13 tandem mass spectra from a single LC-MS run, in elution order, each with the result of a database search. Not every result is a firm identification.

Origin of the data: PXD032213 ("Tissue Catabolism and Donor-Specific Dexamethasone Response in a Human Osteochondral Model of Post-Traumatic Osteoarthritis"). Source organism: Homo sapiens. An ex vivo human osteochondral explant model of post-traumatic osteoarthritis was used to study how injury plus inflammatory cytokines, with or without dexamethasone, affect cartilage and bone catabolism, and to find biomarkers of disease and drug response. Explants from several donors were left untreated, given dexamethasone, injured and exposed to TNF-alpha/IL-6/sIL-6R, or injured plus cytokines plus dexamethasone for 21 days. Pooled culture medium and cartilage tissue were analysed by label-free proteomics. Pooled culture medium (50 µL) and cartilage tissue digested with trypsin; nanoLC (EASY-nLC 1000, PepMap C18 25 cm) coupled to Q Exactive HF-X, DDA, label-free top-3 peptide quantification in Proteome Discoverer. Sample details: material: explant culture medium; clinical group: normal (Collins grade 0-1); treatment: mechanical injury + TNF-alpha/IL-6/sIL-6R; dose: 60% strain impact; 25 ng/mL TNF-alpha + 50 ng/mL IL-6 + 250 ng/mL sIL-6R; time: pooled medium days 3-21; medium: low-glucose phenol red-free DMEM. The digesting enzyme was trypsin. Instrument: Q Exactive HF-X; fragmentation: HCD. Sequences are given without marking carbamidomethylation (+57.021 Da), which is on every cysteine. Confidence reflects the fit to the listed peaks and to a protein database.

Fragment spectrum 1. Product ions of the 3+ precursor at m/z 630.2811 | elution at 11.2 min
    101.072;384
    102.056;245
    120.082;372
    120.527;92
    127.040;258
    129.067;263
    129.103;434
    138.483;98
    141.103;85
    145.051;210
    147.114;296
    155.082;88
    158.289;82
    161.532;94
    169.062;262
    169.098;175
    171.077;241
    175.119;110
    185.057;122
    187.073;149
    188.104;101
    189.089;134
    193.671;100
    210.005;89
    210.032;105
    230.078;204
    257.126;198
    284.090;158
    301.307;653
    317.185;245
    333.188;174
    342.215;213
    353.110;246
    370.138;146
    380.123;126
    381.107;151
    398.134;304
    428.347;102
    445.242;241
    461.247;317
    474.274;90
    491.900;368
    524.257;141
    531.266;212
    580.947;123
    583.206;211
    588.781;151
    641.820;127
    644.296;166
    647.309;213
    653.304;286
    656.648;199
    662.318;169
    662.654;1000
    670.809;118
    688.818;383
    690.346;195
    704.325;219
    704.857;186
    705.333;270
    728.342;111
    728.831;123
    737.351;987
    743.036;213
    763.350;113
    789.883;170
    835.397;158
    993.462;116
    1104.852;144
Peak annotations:
m/z 147.114: y1 +K
m/z 474.274: y4 +QAQ
m/z 690.346: y6 +TD
m/z 445.242: y8 2+ +AK
m/z 531.266: y10 2+ +GD
m/z 588.781: y11 2+ +N[+0.9840]
m/z 653.304: y12 2+ +E
m/z 688.818: y13 2+ +A
m/z 737.351: y14 2+ +P
m/z 187.073: b2 +EG
m/z 129.103: y1-H2O
m/z 644.296: y12-H2O 2+
m/z 728.342: y14-H2O 2+
m/z 728.831: y14-NH3 2+
m/z 169.062: b2-H2O
m/z 284.090: b3-H2O
m/z 398.134: b4-H2O
m/z 102.056: a1
m/z 101.072: imm Q
Possible identities:
1) EGN[+0.9840]NPAEN[+0.9840]GDAKTDQAQK (0.80)
2) EGNN[+0.9840]PAEN[+0.9840]GDAKTDQAQK (0.20)
Same sequence; the site is what is uncertain.
Precursor neutral mass: 1887.821 Da

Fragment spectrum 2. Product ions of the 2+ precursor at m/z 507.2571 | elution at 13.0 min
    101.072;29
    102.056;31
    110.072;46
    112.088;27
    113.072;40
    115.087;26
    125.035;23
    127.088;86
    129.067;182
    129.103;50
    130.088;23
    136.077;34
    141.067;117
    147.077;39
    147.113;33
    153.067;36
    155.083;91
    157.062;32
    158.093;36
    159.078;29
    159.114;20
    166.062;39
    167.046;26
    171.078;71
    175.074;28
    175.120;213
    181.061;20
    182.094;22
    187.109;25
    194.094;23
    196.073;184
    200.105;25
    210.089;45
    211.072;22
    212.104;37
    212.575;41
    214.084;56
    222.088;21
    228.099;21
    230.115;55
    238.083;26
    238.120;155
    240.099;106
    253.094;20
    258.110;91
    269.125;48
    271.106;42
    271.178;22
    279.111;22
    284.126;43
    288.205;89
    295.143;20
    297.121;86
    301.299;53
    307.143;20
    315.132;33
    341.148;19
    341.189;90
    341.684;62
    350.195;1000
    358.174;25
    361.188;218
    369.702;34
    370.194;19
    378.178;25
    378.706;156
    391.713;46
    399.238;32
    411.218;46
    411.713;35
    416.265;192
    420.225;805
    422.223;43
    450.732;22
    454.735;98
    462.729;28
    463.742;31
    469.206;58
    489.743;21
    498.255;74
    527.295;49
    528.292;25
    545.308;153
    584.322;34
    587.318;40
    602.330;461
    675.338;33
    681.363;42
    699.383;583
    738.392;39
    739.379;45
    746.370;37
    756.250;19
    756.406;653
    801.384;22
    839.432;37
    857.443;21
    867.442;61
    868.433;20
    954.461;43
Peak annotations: nothing assigned
Possible identities: unknown
Precursor neutral mass: 1012.500 Da

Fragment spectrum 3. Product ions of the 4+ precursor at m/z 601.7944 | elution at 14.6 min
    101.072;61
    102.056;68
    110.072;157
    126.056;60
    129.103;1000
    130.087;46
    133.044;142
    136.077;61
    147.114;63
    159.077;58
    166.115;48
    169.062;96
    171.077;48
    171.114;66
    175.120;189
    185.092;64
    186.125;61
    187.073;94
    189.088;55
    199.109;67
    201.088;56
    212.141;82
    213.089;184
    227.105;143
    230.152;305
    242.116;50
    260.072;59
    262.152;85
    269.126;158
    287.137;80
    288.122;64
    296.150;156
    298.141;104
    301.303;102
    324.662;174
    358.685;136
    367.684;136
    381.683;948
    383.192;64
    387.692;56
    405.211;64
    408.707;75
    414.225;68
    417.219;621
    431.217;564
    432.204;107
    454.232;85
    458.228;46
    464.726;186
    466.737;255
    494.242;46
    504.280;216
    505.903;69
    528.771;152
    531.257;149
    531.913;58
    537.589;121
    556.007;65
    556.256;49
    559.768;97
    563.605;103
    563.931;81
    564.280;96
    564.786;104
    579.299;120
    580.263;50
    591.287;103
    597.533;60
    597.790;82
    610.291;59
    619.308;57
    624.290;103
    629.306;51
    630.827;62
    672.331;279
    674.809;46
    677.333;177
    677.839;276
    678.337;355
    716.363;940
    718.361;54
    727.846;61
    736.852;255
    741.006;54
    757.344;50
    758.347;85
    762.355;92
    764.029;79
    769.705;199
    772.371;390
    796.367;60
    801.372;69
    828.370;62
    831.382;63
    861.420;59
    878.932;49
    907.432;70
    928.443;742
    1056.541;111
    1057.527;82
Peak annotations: nothing assigned
Possible identities: no peptide assigned
Precursor neutral mass: 2403.148 Da

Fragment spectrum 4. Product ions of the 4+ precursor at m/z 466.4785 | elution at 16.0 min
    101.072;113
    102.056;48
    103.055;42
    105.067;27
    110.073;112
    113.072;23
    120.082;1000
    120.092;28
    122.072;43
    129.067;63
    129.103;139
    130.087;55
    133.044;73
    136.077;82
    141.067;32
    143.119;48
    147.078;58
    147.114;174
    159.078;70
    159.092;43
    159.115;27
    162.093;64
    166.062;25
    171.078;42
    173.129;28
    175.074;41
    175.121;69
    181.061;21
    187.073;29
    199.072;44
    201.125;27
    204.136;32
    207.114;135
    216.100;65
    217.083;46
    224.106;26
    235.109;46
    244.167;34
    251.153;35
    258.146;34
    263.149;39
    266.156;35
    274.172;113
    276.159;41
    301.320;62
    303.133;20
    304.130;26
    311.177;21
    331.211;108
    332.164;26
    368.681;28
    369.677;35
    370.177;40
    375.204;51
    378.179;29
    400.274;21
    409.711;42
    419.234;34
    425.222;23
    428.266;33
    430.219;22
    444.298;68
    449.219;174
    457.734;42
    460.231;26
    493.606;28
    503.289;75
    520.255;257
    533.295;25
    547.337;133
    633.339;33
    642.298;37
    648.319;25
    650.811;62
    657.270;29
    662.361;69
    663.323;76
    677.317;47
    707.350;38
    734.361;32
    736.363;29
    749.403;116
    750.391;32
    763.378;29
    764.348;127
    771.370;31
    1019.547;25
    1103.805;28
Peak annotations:
m/z 147.114: y1 +K
m/z 244.167: y2 +P
m/z 400.274: y3 +R
m/z 547.337: y4 +F
m/z 274.172: y4 2+
m/z 662.361: y5 +D
m/z 749.403: y6 +S
m/z 375.204: y6 2+
m/z 650.811: y11 2+
m/z 707.350: y12 2+ +I
m/z 771.370: y13 2+ +Q
m/z 235.109: b2 +FS
m/z 129.103: y1-H2O
m/z 130.087: y1-NH3
m/z 642.298: y11-NH3 2+
m/z 304.130: b3-H2O
m/z 207.114: a2
m/z 147.078: internal SS-CO
m/z 175.074: internal SS
m/z 216.100: internal SQ
m/z 251.153: internal IH
m/z 303.133: internal SSQ
m/z 101.072: imm Q
m/z 110.073: imm H
m/z 120.082: imm F
Possible identities:
1) FSSQIHNN[+0.9840]GQSDFRPK (0.75)
2) FSSQIHN[+0.9840]NGQSDFRPK (0.20)
Same sequence; the site is what is uncertain.
Precursor neutral mass: 1861.885 Da

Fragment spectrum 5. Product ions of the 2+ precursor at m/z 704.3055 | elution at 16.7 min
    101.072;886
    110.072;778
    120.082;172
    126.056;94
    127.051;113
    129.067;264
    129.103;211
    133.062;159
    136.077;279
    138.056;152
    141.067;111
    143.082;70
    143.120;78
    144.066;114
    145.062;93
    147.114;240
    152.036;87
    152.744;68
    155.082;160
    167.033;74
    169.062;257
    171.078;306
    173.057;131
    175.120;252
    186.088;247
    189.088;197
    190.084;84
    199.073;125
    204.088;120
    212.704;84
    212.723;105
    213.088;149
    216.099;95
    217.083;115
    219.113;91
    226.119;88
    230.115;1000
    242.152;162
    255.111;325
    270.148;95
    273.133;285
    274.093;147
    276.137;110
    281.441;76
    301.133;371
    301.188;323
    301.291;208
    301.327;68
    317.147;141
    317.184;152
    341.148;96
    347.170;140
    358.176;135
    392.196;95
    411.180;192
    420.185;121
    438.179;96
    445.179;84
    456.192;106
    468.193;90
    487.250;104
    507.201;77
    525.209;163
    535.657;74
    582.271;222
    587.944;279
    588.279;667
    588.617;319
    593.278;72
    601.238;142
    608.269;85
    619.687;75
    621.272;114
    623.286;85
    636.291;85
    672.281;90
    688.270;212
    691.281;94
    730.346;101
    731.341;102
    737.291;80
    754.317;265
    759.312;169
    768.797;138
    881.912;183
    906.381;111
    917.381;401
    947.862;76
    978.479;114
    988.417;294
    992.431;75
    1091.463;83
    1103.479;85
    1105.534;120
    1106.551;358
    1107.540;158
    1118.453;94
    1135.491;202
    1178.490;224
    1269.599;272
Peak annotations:
m/z 133.062: y1 +N
m/z 230.115: y2 +P
m/z 317.147: y3 +S
m/z 582.271: y5 +HQ
m/z 754.317: y7 +GD
m/z 917.381: y8 +Y
m/z 988.417: y9 +A
m/z 1135.491: y10 +F
m/z 145.062: b2 +GS
m/z 420.185: b4 +QF
m/z 1091.463: b10
m/z 1178.490: b11 +S
m/z 213.088: y2-NH3
m/z 737.291: y7-NH3
m/z 1118.453: y10-NH3
m/z 127.051: b2-H2O
m/z 255.111: b3-H2O
m/z 392.196: a4
m/z 438.179: internal GDHQ
m/z 101.072: imm Q
m/z 110.072: imm H
m/z 120.082: imm F
m/z 136.077: imm Y
Possible identities:
1) GSQFAYGDHQSPN (0.99)
Mass error: +8.1 ppm
Bond coverage: 9 of 12
Precursor neutral mass: 1406.596 Da
Residues the ladder does not order: G1-S2, G7-D8, H9-Q10

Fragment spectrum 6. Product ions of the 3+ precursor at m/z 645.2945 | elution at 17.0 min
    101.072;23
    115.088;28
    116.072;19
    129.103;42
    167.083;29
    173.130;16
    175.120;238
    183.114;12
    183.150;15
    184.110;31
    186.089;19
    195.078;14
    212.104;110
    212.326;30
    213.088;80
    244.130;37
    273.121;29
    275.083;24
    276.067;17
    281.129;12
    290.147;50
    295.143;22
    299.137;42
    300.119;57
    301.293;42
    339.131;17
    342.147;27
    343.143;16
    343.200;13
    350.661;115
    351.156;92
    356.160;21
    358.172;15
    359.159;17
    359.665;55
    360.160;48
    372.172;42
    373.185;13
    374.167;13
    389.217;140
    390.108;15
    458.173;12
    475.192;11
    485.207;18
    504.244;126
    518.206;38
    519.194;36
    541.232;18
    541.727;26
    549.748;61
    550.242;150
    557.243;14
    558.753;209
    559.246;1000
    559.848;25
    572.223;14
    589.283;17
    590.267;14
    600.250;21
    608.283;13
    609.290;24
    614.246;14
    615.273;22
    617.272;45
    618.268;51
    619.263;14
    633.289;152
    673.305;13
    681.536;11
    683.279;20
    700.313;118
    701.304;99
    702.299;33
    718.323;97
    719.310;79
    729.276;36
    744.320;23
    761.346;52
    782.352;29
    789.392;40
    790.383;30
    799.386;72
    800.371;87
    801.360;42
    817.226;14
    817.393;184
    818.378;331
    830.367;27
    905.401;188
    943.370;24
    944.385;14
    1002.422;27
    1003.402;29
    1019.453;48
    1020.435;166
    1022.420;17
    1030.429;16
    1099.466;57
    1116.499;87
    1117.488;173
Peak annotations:
m/z 175.120: y1 +R
m/z 290.147: y2 +D
m/z 389.217: y3 +V
m/z 504.244: y4 +D
m/z 633.289: y5 +E
m/z 761.346: y6 +Q
m/z 818.378: y7 +G
m/z 905.401: y8 +S
m/z 1020.435: y9 +N[+0.9840]
m/z 1117.488: y10 +P
m/z 559.246: y10 2+
m/z 244.130: b2 +KD
m/z 358.172: b3 +N
m/z 518.206: b4 +C
m/z 617.272: b5 +V
m/z 718.323: b6 +T
m/z 359.665: b6 2+
m/z 817.393: b7 +V
m/z 1116.499: b10 +PN[+0.9840]S
m/z 558.753: b10 2+
m/z 273.121: y2-NH3
m/z 615.273: y5-H2O
m/z 744.320: y6-NH3
m/z 372.172: y6-H2O 2+
m/z 1002.422: y9-H2O
m/z 1003.402: y9-NH3
m/z 600.250: b5-NH3
m/z 700.313: b6-H2O
m/z 701.304: b6-NH3
m/z 350.661: b6-H2O 2+
m/z 351.156: b6-NH3 2+
m/z 799.386: b7-H2O
m/z 800.371: b7-NH3
m/z 1099.466: b10-NH3
m/z 549.748: b10-H2O 2+
m/z 550.242: b10-NH3 2+
m/z 589.283: a5
m/z 789.392: a7
m/z 186.089: internal GQ
m/z 213.088: internal PN[+0.9840]
m/z 275.083: internal NC
m/z 300.119: internal PN[+0.9840]S
m/z 390.108: internal DNC
m/z 614.246: internal PN[+0.9840]SGQE
m/z 101.072: imm Q
Possible identities:
1) KDNCVTVPN[+0.9840]SGQEDVDR (0.98)
Mass error: +6.9 ppm
Bond coverage: 15 of 16
Precursor neutral mass: 1932.862 Da
Residues the ladder does not order: K1-D2

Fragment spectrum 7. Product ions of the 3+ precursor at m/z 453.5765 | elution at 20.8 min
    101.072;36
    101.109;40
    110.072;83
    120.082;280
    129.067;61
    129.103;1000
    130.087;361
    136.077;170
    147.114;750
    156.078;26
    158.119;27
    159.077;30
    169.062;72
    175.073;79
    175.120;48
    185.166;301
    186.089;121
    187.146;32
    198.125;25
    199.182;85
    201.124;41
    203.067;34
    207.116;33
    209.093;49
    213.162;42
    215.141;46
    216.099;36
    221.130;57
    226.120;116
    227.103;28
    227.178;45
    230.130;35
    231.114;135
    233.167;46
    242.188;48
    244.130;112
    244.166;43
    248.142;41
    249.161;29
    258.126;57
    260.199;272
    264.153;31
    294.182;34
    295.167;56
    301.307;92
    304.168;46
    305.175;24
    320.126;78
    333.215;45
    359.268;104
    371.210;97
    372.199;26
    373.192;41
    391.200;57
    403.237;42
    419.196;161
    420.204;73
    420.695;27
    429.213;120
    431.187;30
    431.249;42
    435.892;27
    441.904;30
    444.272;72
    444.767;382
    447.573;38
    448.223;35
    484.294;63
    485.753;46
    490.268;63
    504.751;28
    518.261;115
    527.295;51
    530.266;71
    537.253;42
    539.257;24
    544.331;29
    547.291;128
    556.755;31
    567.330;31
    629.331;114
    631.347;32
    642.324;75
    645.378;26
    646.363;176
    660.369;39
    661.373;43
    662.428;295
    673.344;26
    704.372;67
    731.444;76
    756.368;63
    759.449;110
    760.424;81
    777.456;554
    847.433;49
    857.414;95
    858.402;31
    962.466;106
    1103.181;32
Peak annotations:
m/z 147.114: y1 +K
m/z 333.215: y3 +SV
m/z 527.295: y5 +GH
m/z 264.153: y5 2+
m/z 642.324: y6 +N[+0.9840]
m/z 756.368: y7 +N
m/z 857.414: y8 +T
m/z 429.213: y8 2+
m/z 485.753: y9 2+ +L
m/z 129.103: y1-H2O
m/z 130.087: y1-NH3
m/z 420.204: y8-H2O 2+
m/z 420.695: y8-NH3 2+
m/z 258.126: b2-H2O
m/z 371.210: b3-H2O
m/z 372.199: b3-NH3
m/z 484.294: b4-H2O
m/z 504.751: b9-H2O 2+
m/z 101.072: a1
m/z 248.142: a2
m/z 447.573: parent-H2O 3+
m/z 101.109: imm K
m/z 110.072: imm H
m/z 120.082: imm F
Possible identities:
1) QFLLTNN[+0.9840]GHSVK (0.99)
Mass error: +6.4 ppm
Bond coverage: 7 of 11
Precursor neutral mass: 1357.708 Da
Residues the ladder does not order: Q1-L3, G8-H9, S10-V11

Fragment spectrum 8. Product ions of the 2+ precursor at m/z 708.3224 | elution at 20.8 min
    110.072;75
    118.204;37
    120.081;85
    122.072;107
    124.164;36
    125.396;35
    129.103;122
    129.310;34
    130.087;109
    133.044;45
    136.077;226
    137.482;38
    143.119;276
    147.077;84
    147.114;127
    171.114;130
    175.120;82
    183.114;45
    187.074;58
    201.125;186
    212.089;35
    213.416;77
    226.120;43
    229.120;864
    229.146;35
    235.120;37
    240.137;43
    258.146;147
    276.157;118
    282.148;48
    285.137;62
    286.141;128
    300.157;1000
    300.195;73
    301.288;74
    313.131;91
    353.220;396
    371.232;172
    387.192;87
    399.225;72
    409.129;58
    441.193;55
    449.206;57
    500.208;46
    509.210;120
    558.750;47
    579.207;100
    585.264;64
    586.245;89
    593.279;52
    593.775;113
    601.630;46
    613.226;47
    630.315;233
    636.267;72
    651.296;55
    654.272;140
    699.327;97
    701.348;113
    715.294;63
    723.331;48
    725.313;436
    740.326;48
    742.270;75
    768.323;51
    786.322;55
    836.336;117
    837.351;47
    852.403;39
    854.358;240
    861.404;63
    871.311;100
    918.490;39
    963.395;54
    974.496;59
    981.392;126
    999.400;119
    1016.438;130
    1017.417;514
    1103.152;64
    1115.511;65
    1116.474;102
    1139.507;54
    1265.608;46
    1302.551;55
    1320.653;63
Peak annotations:
m/z 147.114: y1 +K
m/z 276.157: y2 +E
m/z 630.315: y5 +PQE
m/z 701.348: y6 +A
m/z 854.358: y7 +E[+23.9581]
m/z 1017.417: y8 +Y
m/z 509.210: y8 2+
m/z 1116.474: y9 +V
m/z 558.750: y9 2+
m/z 1302.551: y11 +DA
m/z 229.120: b2 +ID
m/z 300.157: b3 +A
m/z 399.225: b4 +V
m/z 715.294: b6 +YE[+23.9581]
m/z 786.322: b7 +A
m/z 129.103: y1-H2O
m/z 130.087: y1-NH3
m/z 258.146: y2-H2O
m/z 387.192: y3-H2O
m/z 836.336: y7-H2O
m/z 999.400: y8-H2O
m/z 500.208: y8-H2O 2+
m/z 585.264: y10-H2O 2+
m/z 282.148: b3-H2O
m/z 768.323: b7-H2O
m/z 201.125: a2
m/z 371.232: a4
m/z 143.119: internal AV-CO
m/z 171.114: internal AV
m/z 187.074: internal DA
m/z 226.120: internal PQ
m/z 286.141: internal DAV
m/z 449.206: internal DAVY
m/z 136.077: imm Y
Possible identities:
1) IDAVYEAPQEEK plus an aluminium ion in place of three protons (+23.958 Da), site not determined (0.90)
Precursor neutral mass: 1414.630 Da

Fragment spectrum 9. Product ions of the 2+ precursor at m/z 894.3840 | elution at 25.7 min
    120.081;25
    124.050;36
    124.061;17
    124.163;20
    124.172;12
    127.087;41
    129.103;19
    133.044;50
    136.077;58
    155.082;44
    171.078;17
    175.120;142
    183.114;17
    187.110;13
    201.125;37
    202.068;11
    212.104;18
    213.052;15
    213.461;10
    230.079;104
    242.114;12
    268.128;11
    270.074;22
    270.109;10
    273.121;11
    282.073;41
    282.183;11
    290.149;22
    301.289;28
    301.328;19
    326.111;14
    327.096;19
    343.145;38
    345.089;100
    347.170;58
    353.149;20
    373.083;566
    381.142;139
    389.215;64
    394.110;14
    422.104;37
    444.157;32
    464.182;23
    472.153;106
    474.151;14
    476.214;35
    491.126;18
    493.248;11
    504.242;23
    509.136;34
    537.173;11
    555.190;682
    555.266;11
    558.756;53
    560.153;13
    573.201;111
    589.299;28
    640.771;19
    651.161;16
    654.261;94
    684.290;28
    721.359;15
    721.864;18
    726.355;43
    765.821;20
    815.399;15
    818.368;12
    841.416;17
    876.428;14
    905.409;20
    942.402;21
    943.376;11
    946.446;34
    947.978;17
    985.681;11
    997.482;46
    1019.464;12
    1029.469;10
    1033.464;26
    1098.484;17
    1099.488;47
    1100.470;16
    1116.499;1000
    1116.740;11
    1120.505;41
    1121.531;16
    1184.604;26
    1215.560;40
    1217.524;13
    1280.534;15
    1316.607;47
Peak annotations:
m/z 175.120: y1 +R
m/z 290.149: y2 +D
m/z 389.215: y3 +V
m/z 504.242: y4 +D
m/z 818.368: y7 +GQE
m/z 905.409: y8 +S
m/z 1116.499: y10 +PN
m/z 558.756: y10 2+
m/z 1215.560: y11 +V
m/z 1316.607: y12 +T
m/z 213.052: b2 +DN[-17.0265]
m/z 373.083: b3 +C
m/z 472.153: b4 +V
m/z 573.201: b5 +T
m/z 273.121: y2-NH3
m/z 1098.484: y10-H2O
m/z 1099.488: y10-NH3
m/z 555.190: b5-H2O
m/z 654.261: b6-H2O
m/z 345.089: a3
m/z 444.157: a4
m/z 183.114: internal VT-H2O
m/z 201.125: internal VT
m/z 212.104: internal PN
m/z 133.044: imm C(cam)
Possible identities:
1) DN[-17.0265]CVTVPNSGQEDVDR (0.75)
Precursor neutral mass: 1786.753 Da

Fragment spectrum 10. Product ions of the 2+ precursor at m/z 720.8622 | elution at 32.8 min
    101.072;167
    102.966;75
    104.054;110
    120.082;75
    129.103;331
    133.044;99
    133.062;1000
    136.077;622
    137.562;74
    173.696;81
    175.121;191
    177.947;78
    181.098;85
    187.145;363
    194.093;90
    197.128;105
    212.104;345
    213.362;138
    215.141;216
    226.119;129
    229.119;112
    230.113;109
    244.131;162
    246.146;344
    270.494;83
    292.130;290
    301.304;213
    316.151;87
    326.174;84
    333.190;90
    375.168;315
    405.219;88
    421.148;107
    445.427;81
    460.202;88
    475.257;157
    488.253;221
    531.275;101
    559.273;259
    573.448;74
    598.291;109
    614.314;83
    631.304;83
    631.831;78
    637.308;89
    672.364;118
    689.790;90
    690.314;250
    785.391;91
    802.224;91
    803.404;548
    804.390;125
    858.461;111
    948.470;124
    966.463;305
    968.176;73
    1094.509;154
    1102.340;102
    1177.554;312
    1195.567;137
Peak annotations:
m/z 133.062: y1 +N
m/z 246.146: y2 +I
m/z 475.257: y4 +QT
m/z 244.131: b2 +DK
m/z 460.202: b4 +SE
m/z 559.273: b5 +V
m/z 690.314: b6 +M
m/z 803.404: b7 +L
m/z 966.463: b8 +Y
m/z 1094.509: b9 +Q
m/z 1195.567: b10 +T
m/z 598.291: b10 2+
m/z 229.119: y2-NH3
m/z 226.119: b2-H2O
m/z 785.391: b7-H2O
m/z 1177.554: b10-H2O
m/z 187.145: internal TI-CO
m/z 197.128: internal TI-H2O
m/z 212.104: internal QT-H2O
m/z 215.141: internal TI
m/z 230.113: internal QT
m/z 292.130: internal YQ
m/z 316.151: internal SEV
m/z 101.072: imm Q
m/z 104.054: imm M
m/z 136.077: imm Y
Possible identities:
1) DKSEVMLYQTIN (0.99)
Mass error: +9.2 ppm
Bond coverage: 9 of 11
Precursor neutral mass: 1439.710 Da
Residues the ladder does not order: D1-K2, S3-E4

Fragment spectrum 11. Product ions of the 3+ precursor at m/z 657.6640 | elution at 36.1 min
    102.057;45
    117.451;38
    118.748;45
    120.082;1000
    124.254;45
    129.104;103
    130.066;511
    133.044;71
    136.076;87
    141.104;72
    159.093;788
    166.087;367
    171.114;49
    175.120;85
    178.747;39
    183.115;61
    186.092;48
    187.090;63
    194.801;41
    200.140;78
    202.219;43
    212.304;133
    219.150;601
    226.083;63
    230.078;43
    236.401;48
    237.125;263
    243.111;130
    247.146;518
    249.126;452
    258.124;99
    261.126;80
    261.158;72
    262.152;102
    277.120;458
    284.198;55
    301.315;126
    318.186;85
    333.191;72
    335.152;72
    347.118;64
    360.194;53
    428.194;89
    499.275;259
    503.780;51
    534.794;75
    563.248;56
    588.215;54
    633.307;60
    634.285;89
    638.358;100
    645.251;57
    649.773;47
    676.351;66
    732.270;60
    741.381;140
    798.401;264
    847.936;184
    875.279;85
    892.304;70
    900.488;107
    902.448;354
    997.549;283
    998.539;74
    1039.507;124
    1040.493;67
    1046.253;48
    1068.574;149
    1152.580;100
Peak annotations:
m/z 175.120: y1 +R
m/z 335.152: y2 +C
m/z 676.351: y5 +IVE
m/z 902.448: y7 +PE
m/z 1039.507: y8 +H
m/z 741.381: y12 2+
m/z 798.401: y13 2+ +N
m/z 847.936: y14 2+ +V
m/z 277.120: b2 +FE
m/z 249.126: a2
m/z 102.057: imm E
m/z 120.082: imm F
m/z 133.044: imm C(cam)
Possible identities:
1) FEVNN[+0.9840]TILHPEIVECR (0.90)
Mass error: +6.8 ppm
Bond coverage: 8 of 15
Precursor neutral mass: 1969.970 Da
Residues the ladder does not order: F1-E2, N5-L8, P10-E11, I12-E14

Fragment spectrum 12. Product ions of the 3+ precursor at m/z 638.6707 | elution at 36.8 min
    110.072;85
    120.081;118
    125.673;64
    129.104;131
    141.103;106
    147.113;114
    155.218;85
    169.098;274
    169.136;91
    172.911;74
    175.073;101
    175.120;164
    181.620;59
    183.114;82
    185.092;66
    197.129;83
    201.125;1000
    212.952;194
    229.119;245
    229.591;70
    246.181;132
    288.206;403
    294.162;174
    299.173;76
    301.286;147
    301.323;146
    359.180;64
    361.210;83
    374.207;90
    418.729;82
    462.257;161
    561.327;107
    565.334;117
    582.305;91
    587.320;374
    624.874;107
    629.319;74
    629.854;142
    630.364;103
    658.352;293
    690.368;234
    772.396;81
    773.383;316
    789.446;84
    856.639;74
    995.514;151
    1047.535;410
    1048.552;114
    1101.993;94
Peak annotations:
m/z 175.120: y1 +R
m/z 288.206: y2 +L
m/z 587.320: y5 +PSN[+0.9840]
m/z 294.162: y5 2+
m/z 658.352: y6 +A
m/z 773.383: y7 +D
m/z 772.396: y15 2+
m/z 175.073: b2 +SS
m/z 565.334: b6-H2O
Possible identities:
1) SSPVVIDASTAIDAPSN[+0.9840]LR (0.90)
Mass error: +8.4 ppm
Bond coverage: 7 of 18
Precursor neutral mass: 1912.990 Da
Residues the ladder does not order: P3-V4, V5-I12, P15-N17

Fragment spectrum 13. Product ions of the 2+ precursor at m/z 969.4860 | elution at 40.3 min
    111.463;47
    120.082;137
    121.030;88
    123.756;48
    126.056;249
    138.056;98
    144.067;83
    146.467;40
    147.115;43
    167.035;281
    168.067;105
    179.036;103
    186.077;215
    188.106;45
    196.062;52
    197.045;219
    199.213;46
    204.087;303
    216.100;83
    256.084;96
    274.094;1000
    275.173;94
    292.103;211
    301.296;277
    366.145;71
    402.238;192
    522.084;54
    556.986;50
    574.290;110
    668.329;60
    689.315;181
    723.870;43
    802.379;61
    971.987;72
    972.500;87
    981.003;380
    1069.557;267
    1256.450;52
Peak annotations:
m/z 147.115: y1 +K
m/z 402.238: y4 +GPT
m/z 574.290: y6 +GN[+0.9840]
m/z 689.315: y7 +N[+0.9840]
m/z 972.500: y10 +VAI
m/z 1069.557: y11 +P
m/z 216.100: b2 +NT
m/z 188.106: a2
m/z 120.082: imm F
Possible identities:
1) NTFYETLPVAIN[+0.9840]GN[+0.9840]GPTK (0.90)
Mass error: +8.1 ppm
Bond coverage: 7 of 17
Precursor neutral mass: 1936.957 Da
Residues the ladder does not order: N1-T2, F3-L7, V9-I11, G13-N14, G15-T17